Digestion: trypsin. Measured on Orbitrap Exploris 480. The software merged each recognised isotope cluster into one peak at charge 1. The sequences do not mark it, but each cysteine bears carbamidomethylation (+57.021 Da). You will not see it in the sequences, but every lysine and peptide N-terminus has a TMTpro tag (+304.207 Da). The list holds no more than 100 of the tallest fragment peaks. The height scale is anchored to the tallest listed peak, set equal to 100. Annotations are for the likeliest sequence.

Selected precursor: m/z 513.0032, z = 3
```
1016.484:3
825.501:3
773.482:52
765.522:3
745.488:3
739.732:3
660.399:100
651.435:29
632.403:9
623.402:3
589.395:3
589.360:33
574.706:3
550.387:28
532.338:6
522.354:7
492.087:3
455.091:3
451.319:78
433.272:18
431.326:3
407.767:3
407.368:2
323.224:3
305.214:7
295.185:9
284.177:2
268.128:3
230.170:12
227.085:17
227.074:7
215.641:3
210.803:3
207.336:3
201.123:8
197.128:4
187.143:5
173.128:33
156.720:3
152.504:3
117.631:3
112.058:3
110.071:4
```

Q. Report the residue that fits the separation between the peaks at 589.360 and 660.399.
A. Observed difference: 71.039. Matching residue: alanine (A). Residue mass: 71.037.

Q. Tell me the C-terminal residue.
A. Lysine (K).

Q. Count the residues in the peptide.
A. A total of 9 residues.

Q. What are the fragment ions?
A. 451.319 y1, 550.387 y2, 651.435 y3, 433.272 b1, 532.338 b2, 589.360 b3, 660.399 b4, 773.482 b5, 632.403 a4, 745.488 a5, 173.128 internal-TV-28, 201.123 internal-TV, 305.214 whole tag

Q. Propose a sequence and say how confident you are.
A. QVGALITVK (confident)

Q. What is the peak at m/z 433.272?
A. m/z 433.272 is labelled b1, which refers to the first residue (Q), charge 1+.